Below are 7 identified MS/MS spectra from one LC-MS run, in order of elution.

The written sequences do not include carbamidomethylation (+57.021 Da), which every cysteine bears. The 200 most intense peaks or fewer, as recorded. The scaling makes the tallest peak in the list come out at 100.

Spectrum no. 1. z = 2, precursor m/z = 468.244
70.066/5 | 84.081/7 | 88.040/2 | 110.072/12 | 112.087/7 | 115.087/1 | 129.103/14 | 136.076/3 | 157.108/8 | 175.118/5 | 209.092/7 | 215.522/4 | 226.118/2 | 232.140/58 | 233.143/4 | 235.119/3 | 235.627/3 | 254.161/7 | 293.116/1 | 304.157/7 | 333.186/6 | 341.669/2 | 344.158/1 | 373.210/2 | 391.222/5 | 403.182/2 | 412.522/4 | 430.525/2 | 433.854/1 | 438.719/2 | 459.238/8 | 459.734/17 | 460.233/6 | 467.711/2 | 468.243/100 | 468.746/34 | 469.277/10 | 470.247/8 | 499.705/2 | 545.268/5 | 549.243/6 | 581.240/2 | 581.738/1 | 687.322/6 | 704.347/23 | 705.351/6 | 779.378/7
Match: RPHPTDGR [99%]
From protein: MarR-family transcriptional regulator (FRAAL0115, Q0RUE5)
Species: Frankia alni
Observed mass: 934.473 Da
Peak annotations:
| m/z | ion |
|---|---|
| 70.066 | imm. P |
| 88.040 | imm. D |
| 110.072 | imm. H |
| 112.087 | imm. R-NH3 |
| 157.108 | y_1-H2O |
| 175.118 | y_1 |
| 232.140 | y_2 |
| 233.143 | y_2 isotope |
| 235.119 | PH internal |
| 254.161 | b_2 |
| 341.669 | y_6 2+ |
| 373.210 | b_3-H2O |
| 391.222 | b_3 |
| 459.238 | precursor-H2O 2+ |
| 459.734 | precursor-NH3 2+ |
| 460.233 | precursor-NH3 2+ isotope |
| 468.243 | precursor 2+ |
| 468.746 | precursor 2+ isotope |
| 545.268 | y_5 |
| 687.322 | b_6-NH3 |
| 704.347 | b_6 |
| 705.351 | b_6 isotope |
| 779.378 | y_7 |

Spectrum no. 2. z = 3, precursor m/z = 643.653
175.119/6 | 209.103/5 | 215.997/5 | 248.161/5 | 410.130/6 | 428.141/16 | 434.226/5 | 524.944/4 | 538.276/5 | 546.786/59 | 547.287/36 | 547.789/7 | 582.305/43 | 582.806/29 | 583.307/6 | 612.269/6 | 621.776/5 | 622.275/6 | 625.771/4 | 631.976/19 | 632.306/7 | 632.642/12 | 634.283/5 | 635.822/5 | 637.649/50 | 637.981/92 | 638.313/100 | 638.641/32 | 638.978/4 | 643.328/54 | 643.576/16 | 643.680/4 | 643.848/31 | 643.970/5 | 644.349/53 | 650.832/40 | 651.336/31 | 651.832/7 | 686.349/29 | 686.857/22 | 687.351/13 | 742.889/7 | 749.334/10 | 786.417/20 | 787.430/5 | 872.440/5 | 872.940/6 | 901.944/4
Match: QGGDSLAHAPGGASHRPTGR [90%]
From protein: Transcriptional regulator, TetR family (FRAAL4005, Q0RIM1)
Species: Frankia alni
Observed mass: 1927.937 Da
Peak annotations:
| m/z | ion |
|---|---|
| 175.119 | y_1 |
| 209.103 | AH internal |
| 428.141 | b_5-NH3 |
| 538.276 | y_11-NH3 2+ |
| 546.786 | y_11 2+ |
| 547.287 | y_11 2+ isotope |
| 547.789 | y_11 2+ 2nd isotope |
| 582.305 | y_12 2+ |
| 582.806 | y_12 2+ isotope |
| 583.307 | y_12 2+ 2nd isotope |
| 612.269 | b_7-NH3 |
| 637.649 | precursor-H2O 3+ |
| 637.981 | precursor-NH3 3+ |
| 638.313 | precursor-NH3 3+ isotope |
| 650.832 | y_13 2+ |
| 651.336 | y_13 2+ isotope |
| 651.832 | y_13 2+ 2nd isotope |
| 686.349 | y_14 2+ |
| 686.857 | y_14 2+ isotope |
| 742.889 | y_15 2+ |
| 749.334 | b_8-NH3 |
| 786.417 | y_16 2+ |
| 872.440 | y_18 2+ |
| 872.940 | y_18 2+ isotope |

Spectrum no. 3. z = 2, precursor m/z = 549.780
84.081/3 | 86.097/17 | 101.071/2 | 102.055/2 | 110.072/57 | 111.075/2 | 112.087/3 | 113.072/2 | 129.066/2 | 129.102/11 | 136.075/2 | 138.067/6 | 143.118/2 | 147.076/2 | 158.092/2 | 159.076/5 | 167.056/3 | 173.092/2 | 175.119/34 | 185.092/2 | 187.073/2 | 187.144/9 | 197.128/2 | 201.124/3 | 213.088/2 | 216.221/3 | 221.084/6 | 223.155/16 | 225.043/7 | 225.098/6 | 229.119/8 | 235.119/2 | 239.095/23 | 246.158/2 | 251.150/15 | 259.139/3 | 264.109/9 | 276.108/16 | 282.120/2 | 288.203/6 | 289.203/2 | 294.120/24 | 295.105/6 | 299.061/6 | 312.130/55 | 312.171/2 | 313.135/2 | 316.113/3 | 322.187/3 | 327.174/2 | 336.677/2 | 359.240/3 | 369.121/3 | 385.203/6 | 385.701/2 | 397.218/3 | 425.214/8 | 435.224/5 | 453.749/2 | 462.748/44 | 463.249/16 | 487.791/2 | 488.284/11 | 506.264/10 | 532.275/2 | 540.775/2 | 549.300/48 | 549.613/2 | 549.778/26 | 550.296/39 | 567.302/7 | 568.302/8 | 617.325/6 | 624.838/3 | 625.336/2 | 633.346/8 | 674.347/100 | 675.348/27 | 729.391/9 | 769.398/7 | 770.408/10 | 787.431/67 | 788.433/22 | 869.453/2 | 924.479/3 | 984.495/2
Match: SSHLGEEIAR [99%]
From protein: Glycosyltransferase (FRAAL6265, Q0RCD7)
Species: Frankia alni
Observed mass: 1097.545 Da
Peak annotations:
| m/z | ion |
|---|---|
| 86.097 | imm. L/I |
| 102.055 | imm. E |
| 110.072 | imm. H |
| 111.075 | imm. H isotope |
| 112.087 | imm. R-NH3 |
| 147.076 | a_2 |
| 158.092 | y_1-NH3 |
| 159.076 | GE-CO internal |
| 175.119 | y_1 |
| 187.073 | GE internal |
| 223.155 | HL-CO internal |
| 225.098 | SH internal |
| 246.158 | y_2 |
| 251.150 | HL internal |
| 294.120 | b_3-H2O |
| 312.130 | b_3 |
| 313.135 | b_3 isotope |
| 316.113 | GEE internal |
| 359.240 | y_3 |
| 397.218 | a_4 |
| 425.214 | b_4 |
| 462.748 | y_8 2+ |
| 463.249 | y_8 2+ isotope |
| 488.284 | y_4 |
| 506.264 | y_9 2+ |
| 540.775 | precursor-H2O 2+ |
| 549.778 | precursor 2+ |
| 617.325 | y_5 |
| 674.347 | y_6 |
| 675.348 | y_6 isotope |
| 770.408 | y_7-NH3 |
| 787.431 | y_7 |
| 788.433 | y_7 isotope |

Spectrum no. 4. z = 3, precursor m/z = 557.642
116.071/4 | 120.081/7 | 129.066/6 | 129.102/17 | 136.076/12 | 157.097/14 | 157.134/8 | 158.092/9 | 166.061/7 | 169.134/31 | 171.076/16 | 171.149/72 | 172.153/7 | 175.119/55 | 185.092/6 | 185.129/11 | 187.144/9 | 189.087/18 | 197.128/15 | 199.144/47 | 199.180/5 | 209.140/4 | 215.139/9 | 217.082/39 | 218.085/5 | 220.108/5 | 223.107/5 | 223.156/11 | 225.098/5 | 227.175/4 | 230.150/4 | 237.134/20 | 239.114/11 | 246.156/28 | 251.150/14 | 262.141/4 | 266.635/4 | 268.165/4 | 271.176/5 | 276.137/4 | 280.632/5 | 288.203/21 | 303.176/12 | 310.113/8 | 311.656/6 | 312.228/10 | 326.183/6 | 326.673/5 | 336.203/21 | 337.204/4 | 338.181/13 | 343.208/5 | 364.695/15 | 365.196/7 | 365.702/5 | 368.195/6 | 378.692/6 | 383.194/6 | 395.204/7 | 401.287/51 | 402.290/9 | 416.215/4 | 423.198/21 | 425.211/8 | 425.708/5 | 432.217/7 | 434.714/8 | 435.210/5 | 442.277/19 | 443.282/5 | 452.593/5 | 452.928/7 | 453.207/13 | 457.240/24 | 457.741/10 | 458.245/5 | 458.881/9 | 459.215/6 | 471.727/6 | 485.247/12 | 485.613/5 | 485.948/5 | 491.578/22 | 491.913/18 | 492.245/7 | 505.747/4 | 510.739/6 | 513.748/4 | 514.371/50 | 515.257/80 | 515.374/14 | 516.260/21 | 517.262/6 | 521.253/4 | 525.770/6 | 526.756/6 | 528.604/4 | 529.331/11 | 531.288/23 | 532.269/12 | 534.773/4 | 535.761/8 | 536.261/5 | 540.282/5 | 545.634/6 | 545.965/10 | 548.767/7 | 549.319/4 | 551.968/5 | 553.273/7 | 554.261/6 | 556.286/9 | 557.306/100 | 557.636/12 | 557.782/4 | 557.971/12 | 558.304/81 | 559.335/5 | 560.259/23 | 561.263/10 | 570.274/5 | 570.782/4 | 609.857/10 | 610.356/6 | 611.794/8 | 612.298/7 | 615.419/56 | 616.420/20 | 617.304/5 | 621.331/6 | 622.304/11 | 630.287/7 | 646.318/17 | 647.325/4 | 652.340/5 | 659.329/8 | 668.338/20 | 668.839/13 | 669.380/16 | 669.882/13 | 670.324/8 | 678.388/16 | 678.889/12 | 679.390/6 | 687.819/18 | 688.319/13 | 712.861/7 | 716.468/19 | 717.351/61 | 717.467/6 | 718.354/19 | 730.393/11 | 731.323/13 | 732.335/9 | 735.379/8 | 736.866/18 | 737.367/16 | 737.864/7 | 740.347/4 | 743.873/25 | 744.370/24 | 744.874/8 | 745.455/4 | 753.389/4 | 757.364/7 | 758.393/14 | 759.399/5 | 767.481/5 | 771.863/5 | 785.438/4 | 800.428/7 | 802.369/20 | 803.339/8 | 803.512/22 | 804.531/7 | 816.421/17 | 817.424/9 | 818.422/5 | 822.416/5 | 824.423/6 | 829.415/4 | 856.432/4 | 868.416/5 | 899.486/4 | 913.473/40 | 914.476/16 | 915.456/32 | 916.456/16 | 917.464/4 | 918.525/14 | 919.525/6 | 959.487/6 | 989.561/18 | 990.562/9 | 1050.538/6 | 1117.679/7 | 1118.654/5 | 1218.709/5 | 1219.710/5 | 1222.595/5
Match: TDVHTKADSTTLLIR [99%]
From protein: Cytochrome bc1 complex Rieske iron-sulfur subunit (qcrA, Q0RFJ3)
Species: Frankia alni
Observed mass: 1669.904 Da
Peak annotations:
| m/z | ion |
|---|---|
| 158.092 | y_1-NH3 |
| 175.119 | y_1 |
| 189.087 | a_2 |
| 217.082 | b_2 |
| 218.085 | b_2 isotope |
| 271.176 | y_2-NH3 |
| 288.203 | y_2 |
| 338.181 | VHT internal |
| 368.195 | b_7-H2O 2+ |
| 401.287 | y_3 |
| 402.290 | y_3 isotope |
| 416.215 | TKAD internal |
| 425.211 | a_4 |
| 434.714 | b_8 2+ |
| 452.593 | y_12 3+ |
| 452.928 | y_12 3+ isotope |
| 453.207 | b_4 |
| 485.613 | y_13 3+ |
| 485.948 | y_13 3+ isotope |
| 514.371 | y_4 |
| 515.374 | y_4 isotope |
| 551.968 | precursor-NH3 3+ |
| 554.261 | b_5 |
| 559.335 | y_10 2+ |
| 570.274 | b_11-H2O 2+ |
| 609.857 | y_11 2+ |
| 610.356 | y_11 2+ isotope |
| 615.419 | y_5 |
| 616.420 | y_5 isotope |
| 669.380 | y_12-H2O 2+ |
| 669.882 | y_12-H2O 2+ isotope |
| 678.388 | y_12 2+ |
| 678.889 | y_12 2+ isotope |
| 679.390 | y_12 2+ 2nd isotope |
| 716.468 | y_6 |
| 717.467 | y_6 isotope |
| 735.379 | b_7-H2O |
| 753.389 | b_7 |
| 785.438 | y_14 2+ |
| 868.416 | b_8 |
| 918.525 | y_8 |
| 919.525 | y_8 isotope |
| 989.561 | y_9 |
| 990.562 | y_9 isotope |
| 1218.709 | y_11 |
| 1219.710 | y_11 isotope |
Another precursor seems to contribute: VVHLGDHPVADVEGAR, 3+, precursor 557.62. Ions: b_2 199.144, y_2 246.156, y_3 303.176, b_3 336.203, y_4 432.217, y_5 531.288, y_6 646.318, y_7 717.351, b_7 758.393, y_8 816.421, y_9 913.473, y_10 1050.538

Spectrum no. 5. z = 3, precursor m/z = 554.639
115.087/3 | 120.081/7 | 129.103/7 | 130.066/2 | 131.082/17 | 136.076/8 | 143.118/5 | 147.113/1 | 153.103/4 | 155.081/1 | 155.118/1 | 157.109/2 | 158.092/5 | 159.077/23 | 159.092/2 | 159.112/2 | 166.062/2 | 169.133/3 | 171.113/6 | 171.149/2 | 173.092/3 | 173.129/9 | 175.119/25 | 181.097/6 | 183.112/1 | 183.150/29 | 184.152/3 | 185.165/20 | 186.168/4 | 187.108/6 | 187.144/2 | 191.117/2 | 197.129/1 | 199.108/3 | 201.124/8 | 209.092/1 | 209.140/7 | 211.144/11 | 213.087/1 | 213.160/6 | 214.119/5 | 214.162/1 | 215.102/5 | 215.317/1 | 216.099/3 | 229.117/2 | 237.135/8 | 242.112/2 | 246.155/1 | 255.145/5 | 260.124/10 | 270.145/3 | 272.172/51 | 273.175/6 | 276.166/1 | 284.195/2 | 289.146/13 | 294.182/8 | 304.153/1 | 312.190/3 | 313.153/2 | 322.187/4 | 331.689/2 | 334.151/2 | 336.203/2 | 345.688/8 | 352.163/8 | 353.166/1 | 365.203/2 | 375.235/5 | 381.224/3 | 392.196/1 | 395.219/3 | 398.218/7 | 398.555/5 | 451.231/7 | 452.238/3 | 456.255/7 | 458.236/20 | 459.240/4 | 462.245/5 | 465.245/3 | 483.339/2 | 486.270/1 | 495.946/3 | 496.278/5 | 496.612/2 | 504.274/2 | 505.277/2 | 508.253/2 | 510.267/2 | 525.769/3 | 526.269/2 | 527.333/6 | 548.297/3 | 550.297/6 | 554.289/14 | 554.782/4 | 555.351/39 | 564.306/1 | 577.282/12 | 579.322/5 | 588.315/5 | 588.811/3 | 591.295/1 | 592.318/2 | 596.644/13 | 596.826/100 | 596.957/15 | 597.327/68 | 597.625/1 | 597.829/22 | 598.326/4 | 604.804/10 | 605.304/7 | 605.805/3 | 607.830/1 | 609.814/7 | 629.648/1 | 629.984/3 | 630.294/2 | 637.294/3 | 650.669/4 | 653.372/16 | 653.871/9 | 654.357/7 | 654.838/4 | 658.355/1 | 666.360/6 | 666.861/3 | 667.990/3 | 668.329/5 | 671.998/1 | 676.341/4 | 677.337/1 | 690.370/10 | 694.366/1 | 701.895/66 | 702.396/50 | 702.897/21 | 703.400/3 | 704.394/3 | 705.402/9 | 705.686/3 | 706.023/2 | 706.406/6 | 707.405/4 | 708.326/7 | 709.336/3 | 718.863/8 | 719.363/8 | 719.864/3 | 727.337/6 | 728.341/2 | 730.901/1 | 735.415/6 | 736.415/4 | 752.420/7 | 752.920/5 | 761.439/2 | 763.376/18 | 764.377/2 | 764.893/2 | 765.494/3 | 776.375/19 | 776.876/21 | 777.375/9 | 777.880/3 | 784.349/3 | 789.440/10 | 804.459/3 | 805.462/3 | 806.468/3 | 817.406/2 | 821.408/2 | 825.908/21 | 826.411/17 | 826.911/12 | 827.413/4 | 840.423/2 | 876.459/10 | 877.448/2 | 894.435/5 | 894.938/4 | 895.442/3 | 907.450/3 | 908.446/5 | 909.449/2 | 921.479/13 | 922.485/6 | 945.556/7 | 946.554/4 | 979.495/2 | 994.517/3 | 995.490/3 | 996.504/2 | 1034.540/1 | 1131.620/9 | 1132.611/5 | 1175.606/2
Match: SATPLPVRLPGDGEPR [99%]
From protein: Protein kinase domain-containing protein (FRAAL5154, Q0RFF1)
Species: Frankia alni
Observed mass: 1660.895 Da
Peak annotations:
| m/z | ion |
|---|---|
| 131.082 | a_2 |
| 157.109 | y_1-H2O |
| 158.092 | y_1-NH3 |
| 159.077 | b_2 |
| 175.119 | y_1 |
| 242.112 | b_3-H2O |
| 255.145 | y_2-NH3 |
| 260.124 | b_3 |
| 270.145 | ATP internal |
| 272.172 | y_2 |
| 273.175 | y_2 isotope |
| 294.182 | TPL-H2O internal |
| 312.190 | TPL internal |
| 458.236 | y_4 |
| 459.240 | y_4 isotope |
| 548.297 | y_10 2+ |
| 588.315 | y_11-NH3 2+ |
| 588.811 | y_11-NH3 2+ isotope |
| 596.826 | y_11 2+ |
| 597.327 | y_11 2+ isotope |
| 597.829 | y_11 2+ 2nd isotope |
| 598.326 | y_11 2+ 3rd isotope |
| 653.372 | y_12 2+ |
| 653.871 | y_12 2+ isotope |
| 701.895 | y_13 2+ |
| 702.396 | y_13 2+ isotope |
| 702.897 | y_13 2+ 2nd isotope |
| 703.400 | y_13 2+ 3rd isotope |
| 727.337 | y_7 |
| 728.341 | y_7 isotope |
| 752.420 | y_14 2+ |
| 752.920 | y_14 2+ isotope |
| 805.462 | b_8-NH3 |
| 840.423 | y_8 |
| 979.495 | y_9-NH3 |

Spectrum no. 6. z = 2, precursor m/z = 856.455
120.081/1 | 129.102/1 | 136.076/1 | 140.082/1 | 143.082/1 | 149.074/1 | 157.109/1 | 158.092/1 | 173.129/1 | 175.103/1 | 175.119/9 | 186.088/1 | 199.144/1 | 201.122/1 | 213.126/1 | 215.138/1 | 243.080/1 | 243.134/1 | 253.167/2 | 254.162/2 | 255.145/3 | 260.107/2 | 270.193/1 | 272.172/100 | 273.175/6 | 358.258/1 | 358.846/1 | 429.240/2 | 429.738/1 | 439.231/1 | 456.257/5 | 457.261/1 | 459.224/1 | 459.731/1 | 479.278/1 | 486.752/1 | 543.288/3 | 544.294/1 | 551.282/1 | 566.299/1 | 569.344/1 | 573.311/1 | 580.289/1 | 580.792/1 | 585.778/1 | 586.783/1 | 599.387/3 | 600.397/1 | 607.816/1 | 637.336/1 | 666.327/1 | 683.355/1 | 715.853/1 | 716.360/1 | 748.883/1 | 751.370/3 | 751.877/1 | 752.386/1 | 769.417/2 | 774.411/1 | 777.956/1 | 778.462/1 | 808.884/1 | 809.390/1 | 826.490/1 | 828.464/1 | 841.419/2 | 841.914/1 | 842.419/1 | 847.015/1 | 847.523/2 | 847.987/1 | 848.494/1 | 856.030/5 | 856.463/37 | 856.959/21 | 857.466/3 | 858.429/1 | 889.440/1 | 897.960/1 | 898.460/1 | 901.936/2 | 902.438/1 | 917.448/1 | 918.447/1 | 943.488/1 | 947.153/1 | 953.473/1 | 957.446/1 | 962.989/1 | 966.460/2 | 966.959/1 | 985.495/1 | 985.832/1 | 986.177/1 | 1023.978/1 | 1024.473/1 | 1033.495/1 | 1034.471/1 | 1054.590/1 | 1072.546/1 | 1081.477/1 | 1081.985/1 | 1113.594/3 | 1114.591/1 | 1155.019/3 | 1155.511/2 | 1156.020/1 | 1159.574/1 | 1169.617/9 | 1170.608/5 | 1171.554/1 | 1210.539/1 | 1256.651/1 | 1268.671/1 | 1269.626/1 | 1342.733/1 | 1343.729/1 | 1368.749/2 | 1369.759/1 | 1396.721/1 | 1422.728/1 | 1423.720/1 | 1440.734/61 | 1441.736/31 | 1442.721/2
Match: LRADLAEATLDVGDPR [90%]
From protein: 4-hydroxy-tetrahydrodipicolinate synthase (dapA, Q0RDU6)
Species: Frankia alni
Observed mass: 1710.895 Da
Peak annotations:
| m/z | ion |
|---|---|
| 157.109 | y_1-H2O |
| 158.092 | y_1-NH3 |
| 175.119 | y_1 |
| 215.138 | TL internal |
| 253.167 | b_2-NH3 |
| 254.162 | y_2-H2O |
| 255.145 | y_2-NH3 |
| 270.193 | b_2 |
| 272.172 | y_2 |
| 273.175 | y_2 isotope |
| 439.231 | b_4-NH3 |
| 456.257 | b_4 |
| 457.261 | b_4 isotope |
| 543.288 | y_5 |
| 544.294 | y_5 isotope |
| 569.344 | b_5 |
| 769.417 | b_7 |
| 943.488 | y_9 |
| 1054.590 | b_10 |
| 1169.617 | b_11 |
| 1256.651 | y_12 |
| 1422.728 | b_14-H2O |
| 1423.720 | b_14-H2O isotope |
| 1440.734 | b_14 |
| 1441.736 | b_14 isotope |
| 1442.721 | y_14 |

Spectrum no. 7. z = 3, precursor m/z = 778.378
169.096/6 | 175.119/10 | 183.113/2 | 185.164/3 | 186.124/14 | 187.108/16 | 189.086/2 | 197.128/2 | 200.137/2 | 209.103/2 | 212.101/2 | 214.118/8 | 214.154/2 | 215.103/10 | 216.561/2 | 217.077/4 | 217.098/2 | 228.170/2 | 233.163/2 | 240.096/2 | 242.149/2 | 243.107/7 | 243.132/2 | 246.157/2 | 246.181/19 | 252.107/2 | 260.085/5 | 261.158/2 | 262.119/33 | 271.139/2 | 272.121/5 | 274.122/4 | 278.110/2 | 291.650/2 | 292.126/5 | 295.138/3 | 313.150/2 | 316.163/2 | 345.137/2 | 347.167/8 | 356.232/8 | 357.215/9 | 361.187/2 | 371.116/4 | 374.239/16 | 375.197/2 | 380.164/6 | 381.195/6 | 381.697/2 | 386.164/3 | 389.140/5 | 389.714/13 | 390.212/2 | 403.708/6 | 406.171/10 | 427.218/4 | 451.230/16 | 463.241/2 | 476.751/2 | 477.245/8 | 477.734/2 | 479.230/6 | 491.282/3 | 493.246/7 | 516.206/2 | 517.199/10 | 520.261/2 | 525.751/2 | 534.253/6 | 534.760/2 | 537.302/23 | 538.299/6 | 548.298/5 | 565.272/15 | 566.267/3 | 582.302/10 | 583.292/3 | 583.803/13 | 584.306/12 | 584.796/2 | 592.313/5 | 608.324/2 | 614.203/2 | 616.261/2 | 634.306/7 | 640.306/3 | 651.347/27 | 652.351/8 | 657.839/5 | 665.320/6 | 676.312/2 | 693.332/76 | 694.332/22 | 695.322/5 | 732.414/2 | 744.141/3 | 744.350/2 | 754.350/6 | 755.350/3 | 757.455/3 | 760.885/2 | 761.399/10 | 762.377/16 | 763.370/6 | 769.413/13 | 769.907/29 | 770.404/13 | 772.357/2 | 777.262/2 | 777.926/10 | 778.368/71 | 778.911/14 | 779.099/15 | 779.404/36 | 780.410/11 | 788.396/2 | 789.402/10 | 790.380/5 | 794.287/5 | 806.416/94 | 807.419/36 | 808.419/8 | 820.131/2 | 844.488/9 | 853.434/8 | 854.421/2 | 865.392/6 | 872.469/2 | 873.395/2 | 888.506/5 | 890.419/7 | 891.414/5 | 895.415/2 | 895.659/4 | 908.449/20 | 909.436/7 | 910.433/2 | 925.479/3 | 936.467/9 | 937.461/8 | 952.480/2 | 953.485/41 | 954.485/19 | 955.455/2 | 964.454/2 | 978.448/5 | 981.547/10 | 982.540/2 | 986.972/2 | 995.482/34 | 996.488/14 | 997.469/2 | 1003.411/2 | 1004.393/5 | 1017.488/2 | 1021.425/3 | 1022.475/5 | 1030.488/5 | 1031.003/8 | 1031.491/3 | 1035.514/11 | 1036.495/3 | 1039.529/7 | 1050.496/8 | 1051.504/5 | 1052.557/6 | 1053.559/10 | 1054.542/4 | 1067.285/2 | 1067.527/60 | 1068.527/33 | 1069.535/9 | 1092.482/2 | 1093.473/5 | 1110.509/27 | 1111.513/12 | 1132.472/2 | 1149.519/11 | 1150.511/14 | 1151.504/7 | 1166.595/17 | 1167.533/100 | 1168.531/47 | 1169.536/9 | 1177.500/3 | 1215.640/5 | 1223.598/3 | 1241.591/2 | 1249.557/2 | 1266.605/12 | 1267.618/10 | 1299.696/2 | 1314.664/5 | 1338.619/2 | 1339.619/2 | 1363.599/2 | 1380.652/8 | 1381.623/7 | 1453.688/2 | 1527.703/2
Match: DVVHNQIFNVGDSEQNYQVK [99%]
From protein: Epimerase/dehydratase (FRAAL6256, Q0RCE6)
Species: Frankia alni
Observed mass: 2332.112 Da
Peak annotations:
| m/z | ion |
|---|---|
| 186.124 | NV-CO internal |
| 187.108 | a_2 |
| 214.118 | NV internal |
| 214.154 | QI-CO internal |
| 215.103 | b_2 |
| 228.170 | y_2-H2O |
| 233.163 | IF-CO internal |
| 242.149 | QI internal |
| 243.107 | NQ internal |
| 246.181 | y_2 |
| 252.107 | HN internal |
| 260.085 | GDS internal |
| 261.158 | IF internal |
| 262.119 | FN internal |
| 271.139 | NVG internal |
| 347.167 | b_6 2+ |
| 356.232 | y_3-H2O |
| 357.215 | y_3-NH3 |
| 361.187 | FNV internal |
| 374.239 | y_3 |
| 403.708 | b_7 2+ |
| 406.171 | QNY internal |
| 451.230 | b_4 |
| 477.245 | b_8 2+ |
| 525.751 | b_9-NH3 2+ |
| 537.302 | y_4 |
| 565.272 | b_5 |
| 583.803 | b_10 2+ |
| 584.306 | b_10 2+ isotope |
| 651.347 | y_5 |
| 652.351 | y_5 isotope |
| 676.312 | b_6-NH3 |
| 693.332 | b_6 |
| 694.332 | b_6 isotope |
| 762.377 | y_6-NH3 |
| 806.416 | b_7 |
| 807.419 | b_7 isotope |
| 808.419 | b_7 2nd isotope |
| 908.449 | y_7 |
| 936.467 | b_8-NH3 |
| 953.485 | b_8 |
| 954.485 | b_8 isotope |
| 978.448 | y_8-NH3 |
| 995.482 | y_8 |
| 996.488 | y_8 isotope |
| 1039.529 | a_9 |
| 1050.496 | b_9-NH3 |
| 1051.504 | b_9-NH3 isotope |
| 1067.527 | b_9 |
| 1068.527 | b_9 isotope |
| 1069.535 | b_9 2nd isotope |
| 1093.473 | y_9-NH3 |
| 1110.509 | y_9 |
| 1111.513 | y_9 isotope |
| 1149.519 | y_10-H2O |
| 1150.511 | y_10-NH3 |
| 1151.504 | y_10-NH3 isotope |
| 1166.595 | b_10 |
| 1167.533 | y_10 |
| 1168.531 | y_10 isotope |
| 1169.536 | y_10 2nd isotope |
| 1249.557 | y_11-NH3 |
| 1266.605 | y_11 |
| 1267.618 | y_11 isotope |
| 1363.599 | y_12-NH3 |
| 1380.652 | y_12 |
| 1527.703 | y_13 |

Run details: The biological material was derived from Frankia alni ACN14a. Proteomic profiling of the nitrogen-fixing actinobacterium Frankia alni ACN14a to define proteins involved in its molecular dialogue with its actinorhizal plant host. Conditions of this sample: strain: ACN14a. Enzymatic digestion was performed using trypsin. These spectra were measured on Q Exactive.